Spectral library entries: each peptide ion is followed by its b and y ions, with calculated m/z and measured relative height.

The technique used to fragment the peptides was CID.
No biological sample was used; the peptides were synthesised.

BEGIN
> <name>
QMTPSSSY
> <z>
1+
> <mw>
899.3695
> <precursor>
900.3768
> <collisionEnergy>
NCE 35
   Product m/z      Intensity            ion
       356.145              2             y3
       361.154              1             b3
       540.230            100             y5
       545.239              2             b5
       632.271              4             b6
       641.278             28             y6
       719.303              9             b7
END

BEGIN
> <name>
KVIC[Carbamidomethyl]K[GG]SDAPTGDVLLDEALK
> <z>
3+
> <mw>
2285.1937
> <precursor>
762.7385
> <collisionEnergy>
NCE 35
   Product m/z      Intensity            ion
       260.197              2             y2
       331.234              5             y3
       341.255             12             b3
       344.697              1          y6 2+
       372.215              3          b5 2+
       401.239              1          y7 2+
       415.731              1          b6 2+
       460.277              9             y4
       473.245              6          b7 2+
       501.285             11             b4
       508.763             16          b8 2+
       536.798              2         y10 2+
       557.290             10          b9 2+
       575.304             27             y5
       587.322              2         y11 2+
       607.814             24         b10 2+
       635.848             61         y12 2+
       636.324            100         b11 2+
       671.367             50         y13 2+
       688.388             42             y6
       693.838             19         b12 2+
       728.880              5         y14 2+
       743.423             77             b5
       799.914             28         b14 2+
       801.472             58             y7
       830.455              5             b6
       856.456             20         b15 2+
       900.540             18             y8
       913.969             13         b16 2+
       945.482             28             b7
       973.480              9         y17 2+
       978.491              5         b17 2+
      1014.009              7         b18 2+
      1015.567             16             y9
      1016.519             69             b8
      1030.022              3         y18 2+
      1070.551             15         b19 2+
      1072.589             25            y10
      1079.557             16         y19 2+
      1173.636              9            y11
      1270.689             21            y12
      1271.641             15            b11
      1341.726              1            y13
END

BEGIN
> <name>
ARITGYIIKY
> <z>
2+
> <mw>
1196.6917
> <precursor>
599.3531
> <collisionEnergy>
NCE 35
   Product m/z      Intensity            ion
       310.176             13             y2
       388.227              2          b7 2+
       423.260              5             y3
       442.277              1             b4
       444.769              1          b8 2+
       485.784              1          y8 2+
       499.299              1             b5
       508.816              2          b9 2+
       536.344              2             y4
       563.835              2          y9 2+
       662.362              7             b6
       699.408              1             y5
       775.446             42             b7
       888.530            100             b8
      1016.625              6             b9
END

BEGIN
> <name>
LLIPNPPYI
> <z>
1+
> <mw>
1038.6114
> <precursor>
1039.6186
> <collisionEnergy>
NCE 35
   Product m/z      Intensity            ion
       392.218              3             y3
       489.271             90             y4
       648.408              1             b6
       700.366            100             y6
       813.451             10             y7
       908.524              9             b8
END

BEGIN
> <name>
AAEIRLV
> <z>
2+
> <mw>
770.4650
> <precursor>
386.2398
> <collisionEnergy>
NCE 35
   Product m/z      Intensity            ion
       118.086             19             y1
       143.081             37             b2
       231.170              7             y2
       271.158              1          b5 2+
       272.124             19             b3
       315.203             22          y5 2+
       327.700             28          b6 2+
       350.721             10          y6 2+
       500.355             53             y4
       541.309              6             b5
       629.398            100             y5
       654.393             16             b6
       700.435              4             y6
END

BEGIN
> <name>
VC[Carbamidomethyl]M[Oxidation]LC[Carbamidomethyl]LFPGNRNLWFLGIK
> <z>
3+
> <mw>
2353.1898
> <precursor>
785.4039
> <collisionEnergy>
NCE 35
   Product m/z      Intensity            ion
       260.106              7             b2
       317.218              1             y3
       407.142              4             b3
       430.302              1             y4
       520.226              4             b4
       573.843              1          y9 2+
       577.371              2             y5
       630.864              1         y10 2+
       659.375              4         y11 2+
       680.256              4             b5
       707.901             75         y12 2+
       763.450              4             y6
       793.341              2             b6
       837.978             26         y14 2+
       876.534              4             y7
       917.993             52         y15 2+
       940.409             11             b7
       974.535             48         y16 2+
       990.577              1             y8
      1048.007            100         b17 2+
      1128.068              6         y18 2+
END

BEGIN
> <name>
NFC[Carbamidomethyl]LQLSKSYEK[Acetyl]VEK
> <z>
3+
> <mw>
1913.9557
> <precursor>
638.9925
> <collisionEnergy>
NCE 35
   Product m/z      Intensity            ion
       262.119              5             b2
       276.155              4             y2
       337.690              1          y5 2+
       375.224              5             y3
       419.221              3          y6 2+
       422.149             10             b3
       462.737              2          y7 2+
       496.255              3          b8 2+
       526.785              8          y8 2+
       535.233              4             b4
       539.771              8          b9 2+
       545.329              7             y4
       570.301             13          y9 2+
       621.303             34         b10 2+
       626.843             18         y10 2+
       663.292              2             b5
       674.372             19             y5
       685.824              5         b11 2+
       690.872             13         y11 2+
       747.414             25         y12 2+
       770.877              6         b12 2+
       776.376              3             b6
       820.411             22         b13 2+
       827.429            100         y13 2+
       837.435              8             y6
       863.408              9             b7
       884.932              8         b14 2+
       900.964             22         y14 2+
       924.467              8             y7
       991.503              2             b8
      1078.535              1             b9
END

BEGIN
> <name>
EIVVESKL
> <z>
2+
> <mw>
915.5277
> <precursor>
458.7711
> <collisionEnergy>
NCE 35
   Product m/z      Intensity            ion
       132.102              5             y1
       243.134             12             b2
       260.197             10             y2
       288.174              2          y5 2+
       337.708             18          y6 2+
       342.202              8             b3
       347.229             58             y3
       393.224             11          b7 2+
       441.271             13             b4
       476.271            100             y4
       570.313              3             b5
       575.340             56             y5
       657.345              2             b6
       674.408             31             y6
       785.440             18             b7
END